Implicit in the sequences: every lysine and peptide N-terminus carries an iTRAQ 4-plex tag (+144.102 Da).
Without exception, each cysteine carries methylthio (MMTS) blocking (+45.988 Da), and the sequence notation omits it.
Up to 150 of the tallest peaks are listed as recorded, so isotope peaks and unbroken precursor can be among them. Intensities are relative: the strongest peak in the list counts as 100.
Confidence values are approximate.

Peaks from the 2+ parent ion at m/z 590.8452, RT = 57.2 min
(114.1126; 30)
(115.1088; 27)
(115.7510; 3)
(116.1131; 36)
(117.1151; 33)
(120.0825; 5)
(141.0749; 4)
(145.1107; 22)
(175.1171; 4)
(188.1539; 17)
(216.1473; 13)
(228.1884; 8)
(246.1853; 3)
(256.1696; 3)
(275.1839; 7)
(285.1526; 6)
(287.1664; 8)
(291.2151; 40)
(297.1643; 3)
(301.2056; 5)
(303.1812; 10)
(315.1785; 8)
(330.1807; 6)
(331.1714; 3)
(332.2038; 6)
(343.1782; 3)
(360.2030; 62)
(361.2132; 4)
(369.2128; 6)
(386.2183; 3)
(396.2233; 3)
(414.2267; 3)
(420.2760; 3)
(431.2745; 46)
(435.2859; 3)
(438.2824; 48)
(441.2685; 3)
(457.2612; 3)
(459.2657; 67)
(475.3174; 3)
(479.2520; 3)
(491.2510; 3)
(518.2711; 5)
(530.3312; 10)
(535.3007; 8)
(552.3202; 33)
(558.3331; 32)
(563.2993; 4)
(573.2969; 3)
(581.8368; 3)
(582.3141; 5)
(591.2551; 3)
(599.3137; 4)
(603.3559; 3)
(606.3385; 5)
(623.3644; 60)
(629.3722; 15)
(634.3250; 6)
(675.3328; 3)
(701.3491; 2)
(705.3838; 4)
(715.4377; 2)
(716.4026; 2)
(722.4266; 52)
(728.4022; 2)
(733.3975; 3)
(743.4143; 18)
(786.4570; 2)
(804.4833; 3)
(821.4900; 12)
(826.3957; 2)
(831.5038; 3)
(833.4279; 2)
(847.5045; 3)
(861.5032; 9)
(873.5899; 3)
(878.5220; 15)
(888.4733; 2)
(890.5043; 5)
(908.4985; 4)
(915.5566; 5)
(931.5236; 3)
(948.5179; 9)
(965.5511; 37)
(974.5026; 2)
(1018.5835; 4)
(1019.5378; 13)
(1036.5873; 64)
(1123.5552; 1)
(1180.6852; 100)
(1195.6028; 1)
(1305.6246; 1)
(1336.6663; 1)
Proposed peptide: ASGVVANFK
Confidence: high, 99%
Other candidates: none in contention
Calculated monoisotopic mass: 1179.6855 Da
Cleavages seen: 8 of 8
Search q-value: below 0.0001
Protein match: Prepilin-type N-terminal cleavage/methylation domain-containing protein (DN052_06145, A0A2W1KJE3)
Location: 48-56
Order not fixed by the main ion series: none
Peak labels: 1180.6852 is parent | 459.2657 is b4 | 360.2030 is b3 | 623.3644 is y4 | 722.4266 is y5 | 438.2824 is y2 | 431.2745 is a4 | 291.2151 is y1 | 965.5511 is y8 | 116.1131 is reporter | 117.1151 is reporter | 552.3202 is y3 | 558.3331 is b5 | 114.1126 is reporter | 115.1088 is reporter | 145.1107 is whole tag | 743.4143 is b7 | 188.1539 is a1 | 878.5220 is y7 | 629.3722 is b6 | 216.1473 is b1 | 821.4900 is y6 | 303.1812 is b2 | 948.5179 is y8-NH3 | 861.5032 is y7-NH3 | 535.3007 is y3-NH3 | 275.1839 is a2 | 285.1526 is internal VAN | 332.2038 is a3 | 606.3385 is y4-NH3 | 120.0825 is imm F | 581.8368 is parent-H2O 2+ | 804.4833 is y6-NH3

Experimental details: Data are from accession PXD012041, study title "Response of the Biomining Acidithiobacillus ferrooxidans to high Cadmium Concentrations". Sampled organism(s): Acidithiobacillus ferrooxidans ATCC 53993. Recorded for this sample: strain: ATCC 53993; material: cells; itraq mix: control (114), adapted to 100 mM CdSO4 (115), 60 min shock in 75 mM CdSO4 (116). The peptides result from digestion with trypsin. Recorded on TripleTOF 5600.